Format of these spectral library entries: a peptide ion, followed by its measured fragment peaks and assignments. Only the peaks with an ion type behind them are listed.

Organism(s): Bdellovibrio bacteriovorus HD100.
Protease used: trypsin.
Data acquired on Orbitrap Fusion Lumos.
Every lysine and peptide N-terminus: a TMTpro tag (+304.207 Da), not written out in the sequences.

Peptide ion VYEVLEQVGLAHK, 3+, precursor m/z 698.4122
240.097: 10 "int EQ-H2O"
243.134: 14 "int LE"
258.108: 10 "int EQ"
285.155: 6 "int QVG"
294.693: 36 "y2 2+"
305.213: 21 "intact tag"
330.212: 19 "y3 2+"
371.191: 6 "int LEQ"
376.288: 13 "a1"
404.283: 34 "b1"
415.265: 16 "y5 2+"
451.320: 86 "y1"
464.799: 7 "y6 2+"
567.345: 14 "b2"
588.378: 70 "y2"
659.415: 46 "y3"
696.388: 77 "b3"
767.457: 7 "a4"
772.498: 8 "y4"
795.456: 100 "b4"
829.520: 53 "y5"
908.540: 49 "b5"
928.585: 16 "y6"
1037.582: 40 "b6"
1165.642: 19 "b7"
1321.725: 7 "b9"
ID confidence: high, 99%

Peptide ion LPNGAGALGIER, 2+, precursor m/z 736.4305
175.119: 9 "y1"
269.124: 2 "int PNG"
287.134: 2 "y2-NH3"
304.161: 1 "y2"
305.214: 16 "intact tag"
340.161: 1 "int PNGA"
390.303: 28 "a1"
418.298: 58 "b1"
457.239: 2 "y4-NH3"
468.220: 2 "int PNGAGA"
474.267: 3 "y4"
570.324: 2 "y5-NH3"
587.351: 2 "y5"
629.394: 2 "b3"
658.385: 2 "y6"
686.413: 2 "b4"
715.409: 5 "y7"
727.423: 1 "parent-H2O 2+"
727.916: 5 "parent-NH3 2+"
757.451: 2 "b5"
786.446: 2 "y8"
814.473: 2 "b6"
843.465: 7 "y9"
885.510: 6 "b7"
940.481: 3 "y10-NH3"
957.509: 4 "y10"
998.592: 2 "b8"
1036.547: 3 "y11-H2O"
1037.535: 8 "y11-NH3"
1054.561: 100 "y11"
ID confidence: high, 99%

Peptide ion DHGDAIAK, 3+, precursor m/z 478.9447
244.093: 1 "int GDA"
270.149: 2 "b2-H2O 2+"
279.154: 14 "b2 2+"
298.660: 1 "b3-H2O 2+"
305.215: 4 "intact tag"
307.665: 7 "b3 2+"
356.173: 6 "b4-H2O 2+"
365.178: 100 "b4 2+"
391.692: 2 "b5-H2O 2+"
400.697: 26 "b5 2+"
420.242: 15 "b1"
451.320: 17 "y1"
522.358: 30 "y2"
529.305: 1 "a2"
557.302: 3 "b2"
635.441: 5 "y3"
706.478: 2 "y4"
729.348: 7 "b4"
800.384: 5 "b5"
ID confidence: high, 98%

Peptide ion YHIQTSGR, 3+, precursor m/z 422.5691
110.071: 51 "imm. H"
175.119: 8 "y1"
215.114: 4 "y2-NH3"
223.155: 4 "int HI-CO"
232.141: 3 "y2"
242.150: 3 "int IQ"
251.150: 3 "int HI"
265.638: 3 "y5-H2O 2+"
302.146: 5 "y3-NH3"
303.172: 23 "b2 2+"
305.214: 7 "intact tag"
319.172: 7 "y3"
399.714: 12 "y7 2+"
403.193: 4 "y4-NH3"
420.220: 42 "y4"
440.283: 23 "a1"
468.278: 100 "b1"
530.267: 16 "y5-H2O"
531.251: 24 "y5-NH3"
548.278: 61 "y5"
577.342: 19 "a2"
605.337: 49 "b2"
661.362: 36 "y6"
718.421: 2 "b3"
780.410: 1 "y7-H2O"
781.396: 2 "y7-NH3"
798.420: 13 "y7"
ID confidence: high, 99%

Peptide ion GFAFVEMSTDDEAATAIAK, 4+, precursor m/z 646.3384
120.081: 24 "imm. F"
219.149: 2 "int FV-CO"
229.118: 6 "int VE"
231.061: 2 "int DD"
245.076: 4 "int DE"
247.143: 2 "int FV"
305.214: 4 "intact tag"
316.114: 6 "int DEA"
332.108: 6 "int TDD"
360.102: 4 "int DDE"
362.237: 4 "b1"
419.139: 4 "int STDD"
431.142: 3 "int DDEA"
451.320: 56 "y1"
461.150: 2 "int TDDE"
509.304: 13 "b2"
522.357: 100 "y2"
552.347: 4 "a3"
580.341: 68 "b3"
635.441: 34 "y3"
699.414: 12 "a4"
706.479: 14 "y4"
727.409: 95 "b4"
798.482: 2 "a5"
807.525: 10 "y5"
826.477: 27 "b5"
860.554: 2 "y6-H2O"
878.563: 6 "y6"
927.525: 1 "a6"
931.592: 1 "y7-H2O"
949.599: 2 "y7"
955.520: 33 "b6"
1086.559: 6 "b7"
1087.559: 7 "b7 isotope"
1173.589: 1 "b8"
ID confidence: high, 99%